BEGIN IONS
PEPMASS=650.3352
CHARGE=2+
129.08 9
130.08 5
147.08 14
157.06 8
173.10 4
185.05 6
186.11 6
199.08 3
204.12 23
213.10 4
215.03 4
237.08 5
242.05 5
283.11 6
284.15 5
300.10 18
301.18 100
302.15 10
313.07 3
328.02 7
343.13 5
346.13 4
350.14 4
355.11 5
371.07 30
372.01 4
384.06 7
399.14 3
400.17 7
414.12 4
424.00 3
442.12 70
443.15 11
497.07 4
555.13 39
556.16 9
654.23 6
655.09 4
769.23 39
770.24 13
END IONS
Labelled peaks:
147.08 y1 +K
204.12 y2 +G
371.07 y3 +S[Phospho]
442.12 y4 +A
555.13 y5 +I
129.08 y1-H2O
399.14 b4-H2O
372.01 y3 iso1
443.15 y4 iso1
556.16 y5 iso1
Candidate: FLVGLTGGIAS[Phospho]GK
Match confidence: tentative
Lower-ranked matches: FLVGLT[Phospho]GGIASGK (speculative)
The doubt is over which residue is modified.
Neutral mass: 1298.656 Da

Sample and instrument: The specimen is from Mus musculus. The experiment used Orbitrap Fusion Lumos as its mass spectrometer. Fragment tolerance: 0.5 m/z.